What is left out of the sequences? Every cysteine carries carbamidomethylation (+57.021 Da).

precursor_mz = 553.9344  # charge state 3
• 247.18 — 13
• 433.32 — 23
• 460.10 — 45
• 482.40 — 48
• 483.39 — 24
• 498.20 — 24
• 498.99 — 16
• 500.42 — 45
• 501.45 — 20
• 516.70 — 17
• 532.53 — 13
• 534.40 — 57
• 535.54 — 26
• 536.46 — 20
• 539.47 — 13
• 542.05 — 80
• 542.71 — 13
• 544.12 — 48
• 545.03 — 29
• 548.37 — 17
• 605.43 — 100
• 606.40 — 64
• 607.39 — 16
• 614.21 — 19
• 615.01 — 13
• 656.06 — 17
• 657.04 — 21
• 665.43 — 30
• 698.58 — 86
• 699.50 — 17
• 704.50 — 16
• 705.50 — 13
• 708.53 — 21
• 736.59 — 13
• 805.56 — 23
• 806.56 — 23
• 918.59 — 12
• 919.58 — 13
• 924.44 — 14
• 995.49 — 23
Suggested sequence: FVVQYATDAMTTQGK (prob. 0.90)
Chemical formula: C73H114N18O24S; Share of listed intensity explained: 40%; Cleavages seen: 6 of 14; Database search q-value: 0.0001; Precursor neutral mass: 1658.781 Da
Peak assignments: y4 = 433.32, y5 = 534.40, y6 = 665.43, y7 = 736.59, b2 = 247.18, b6 = 708.53, b8 = 924.44, b9 = 995.49, b9^2 = 498.20, y13-18^2 = 698.58, b11-18^2 = 605.43, b12-18^2 = 656.06, prec-18^3 = 548.37, y5 M+1 = 535.54

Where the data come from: enzyme=trypsin. Run on LTQ Orbitrap Velos. Fragments were measured at unit resolution, so match them within 0.5 m/z.